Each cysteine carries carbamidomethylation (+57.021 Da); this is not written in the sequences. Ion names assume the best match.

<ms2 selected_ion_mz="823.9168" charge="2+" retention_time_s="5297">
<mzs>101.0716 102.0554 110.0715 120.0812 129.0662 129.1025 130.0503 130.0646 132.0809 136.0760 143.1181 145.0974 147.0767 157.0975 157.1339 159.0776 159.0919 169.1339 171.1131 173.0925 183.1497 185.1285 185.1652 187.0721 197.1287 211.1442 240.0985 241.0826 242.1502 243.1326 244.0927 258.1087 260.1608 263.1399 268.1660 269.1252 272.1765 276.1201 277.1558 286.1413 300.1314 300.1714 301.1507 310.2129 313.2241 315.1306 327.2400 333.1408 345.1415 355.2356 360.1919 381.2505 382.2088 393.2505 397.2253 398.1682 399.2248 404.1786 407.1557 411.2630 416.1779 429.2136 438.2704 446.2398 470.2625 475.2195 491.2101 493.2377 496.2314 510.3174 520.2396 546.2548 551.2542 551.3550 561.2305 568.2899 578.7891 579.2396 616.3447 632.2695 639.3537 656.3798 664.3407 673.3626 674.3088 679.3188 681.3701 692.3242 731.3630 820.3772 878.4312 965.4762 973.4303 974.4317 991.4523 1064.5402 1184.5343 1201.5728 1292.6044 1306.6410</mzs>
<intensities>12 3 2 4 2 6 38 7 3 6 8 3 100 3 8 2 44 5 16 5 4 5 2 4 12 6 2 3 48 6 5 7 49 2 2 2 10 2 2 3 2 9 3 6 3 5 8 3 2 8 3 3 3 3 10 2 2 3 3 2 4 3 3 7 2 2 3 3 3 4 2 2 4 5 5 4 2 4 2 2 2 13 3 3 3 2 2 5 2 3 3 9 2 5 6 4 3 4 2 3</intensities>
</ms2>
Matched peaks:
  101.0716 imm(Q)
  129.0662 y1-H2O
  130.0503 y1-NH3
  136.0760 imm(Y)
  145.0974 a2
  147.0767 y1
  159.0919 imm(W)
  173.0925 b2
  183.1497 int. PL-CO
  211.1442 int. PL
  242.1502 y2-H2O
  243.1326 y2-NH3
  244.0927 int. QD
  260.1608 y2
  269.1252 int. GNP
  272.1765 int. LW-CO
  277.1558 int. YL
  300.1314 int. QGN
  300.1714 int. LW
  301.1507 b3
  315.1306 int. AQD
  382.2088 int. GNPL
  397.2253 int. PLW
  398.1682 b4-H2O
  407.1557 int. QDY
  416.1779 b4
  429.2136 y3-NH3
  446.2398 y3
  520.2396 int. QDYL
  561.2305 b5-H2O
  579.2396 b5
  639.3537 y5-NH3
  656.3798 y5
  674.3088 b6-H2O
  692.3242 b6
  820.3772 b7
  973.4303 b9-H2O
  974.4317 b9-NH3
  991.4523 b9
  1201.5728 b11
Candidate: TAQDYLQGNPLWLQ - 0.99
Calculated monoisotopic mass: 1645.8100 Da; Error: +5.5 ppm; Protein match: Small ribosomal subunit protein uS9c (AXG93_4012s1340, A0A176VLC2); Position in protein: 128-141; Organism: Marchantia polymorpha; Neutral mass: 1645.819 Da; Termini: one end was not made by the enzyme; Order not shown by the fragments: T1-A2, G8-N9, P10-L11

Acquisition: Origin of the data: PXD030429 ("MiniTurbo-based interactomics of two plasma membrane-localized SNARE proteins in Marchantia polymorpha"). This sample is of Marchantia polymorpha origin. The study sets up miniTurbo-based proximity biotin labelling in the liverwort Marchantia polymorpha, using the plasma membrane SNARE proteins MpSYP12A and MpSYP13B as baits. Streptavidin pulldowns are compared with a Myc co-immunoprecipitation approach to identify candidate interactors of each SNARE. Digestion enzyme: trypsin. Peptides were fragmented with HCD and the spectra were recorded on Q Exactive.